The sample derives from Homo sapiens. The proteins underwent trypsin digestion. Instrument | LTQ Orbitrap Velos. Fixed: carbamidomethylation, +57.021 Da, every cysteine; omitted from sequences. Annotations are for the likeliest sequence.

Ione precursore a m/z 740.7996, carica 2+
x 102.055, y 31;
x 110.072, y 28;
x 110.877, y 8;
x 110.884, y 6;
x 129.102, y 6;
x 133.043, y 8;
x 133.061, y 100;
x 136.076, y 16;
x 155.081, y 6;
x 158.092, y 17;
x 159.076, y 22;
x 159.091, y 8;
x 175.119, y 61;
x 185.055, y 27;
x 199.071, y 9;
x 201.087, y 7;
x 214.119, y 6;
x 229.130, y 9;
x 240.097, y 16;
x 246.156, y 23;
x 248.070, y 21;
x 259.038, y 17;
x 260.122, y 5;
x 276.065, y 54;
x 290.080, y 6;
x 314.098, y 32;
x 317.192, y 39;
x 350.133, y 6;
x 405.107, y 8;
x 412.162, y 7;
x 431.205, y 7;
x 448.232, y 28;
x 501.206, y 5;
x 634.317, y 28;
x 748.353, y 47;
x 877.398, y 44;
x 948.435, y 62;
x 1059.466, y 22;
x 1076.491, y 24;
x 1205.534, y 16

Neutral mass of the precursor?
1479.585 Da. Working: subtract the proton mass 1.00728 from the m/z, then multiply by 2.

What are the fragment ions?
175.119: y1, 246.156: y2, 317.192: y3, 448.232: y4, 634.317: y5, 748.353: y6, 877.398: y7, 948.435: y8, 1076.491: y9, 1205.534: y10, 276.065: b2, 405.107: b3, 158.092: y1-NH3, 229.130: y2-NH3, 431.205: y4-NH3, 1059.466: y9-NH3, 248.070: a2, 201.087: internal AE, 290.080: internal CE, 501.206: internal AENW, 102.055: imm. E, 133.043: imm. C(cam), 159.091: imm. W

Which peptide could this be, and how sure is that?
DCEQAENWMAAR
ID confidence: almost certain
Also possible: none

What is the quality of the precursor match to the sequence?
The computed m/z is 740.8008; the error is therefore -1.7 ppm.